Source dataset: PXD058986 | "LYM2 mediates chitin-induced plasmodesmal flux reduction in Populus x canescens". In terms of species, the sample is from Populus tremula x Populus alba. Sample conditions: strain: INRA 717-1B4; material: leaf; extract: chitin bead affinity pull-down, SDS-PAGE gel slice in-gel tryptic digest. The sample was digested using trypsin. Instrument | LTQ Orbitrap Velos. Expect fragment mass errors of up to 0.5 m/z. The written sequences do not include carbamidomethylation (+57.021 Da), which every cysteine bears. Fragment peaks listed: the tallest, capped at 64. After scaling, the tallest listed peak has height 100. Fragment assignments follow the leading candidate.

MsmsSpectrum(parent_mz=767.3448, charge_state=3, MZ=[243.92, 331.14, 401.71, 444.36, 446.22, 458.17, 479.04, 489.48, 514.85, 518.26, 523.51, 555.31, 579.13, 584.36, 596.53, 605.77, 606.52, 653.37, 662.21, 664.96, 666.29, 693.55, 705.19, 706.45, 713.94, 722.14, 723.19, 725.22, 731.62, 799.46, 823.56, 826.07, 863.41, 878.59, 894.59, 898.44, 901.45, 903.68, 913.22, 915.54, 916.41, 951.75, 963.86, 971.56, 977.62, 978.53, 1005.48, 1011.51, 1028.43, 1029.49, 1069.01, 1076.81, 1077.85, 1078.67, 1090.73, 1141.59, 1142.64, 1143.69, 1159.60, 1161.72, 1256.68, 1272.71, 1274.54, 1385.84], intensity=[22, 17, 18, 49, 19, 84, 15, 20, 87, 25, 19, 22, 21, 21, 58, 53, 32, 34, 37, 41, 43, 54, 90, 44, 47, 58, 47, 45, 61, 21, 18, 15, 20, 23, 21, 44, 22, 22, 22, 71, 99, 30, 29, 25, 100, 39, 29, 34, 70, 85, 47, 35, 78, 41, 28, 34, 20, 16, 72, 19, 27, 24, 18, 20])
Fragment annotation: 243.92 -> y2 | 331.14 -> y3 | 401.71 -> b7^2 | 446.22 -> y4 | 514.85 -> b9^2 | 606.52 -> y5 | 693.55 -> y11^2 | 705.19 -> b6 | 913.22 -> y15^2 | 915.54 -> b8 | 916.41 -> y7 | 1028.43 -> b9 | 1076.81 -> y18^2 | 1077.85 -> b18^2 | 1141.59 -> b10 | 1142.64 -> b10 13C | 1159.60 -> y9 | 1256.68 -> b11 | 1272.71 -> y10 | 1385.84 -> y11
Ranking:
1. M(+15.99)DNVDNPIIIDQFYCDSPK (99%)
Mods: oxidation on M1 | Calculated monoisotopic mass: 2299.0137 Da | Precursor mass error: -0.5 ppm | Share of listed intensity explained: 36% | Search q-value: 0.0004 | Precursor neutral mass: 2299.013 Da | Residues the ladder does not order: D2-V4, D5-N6, F13-Y14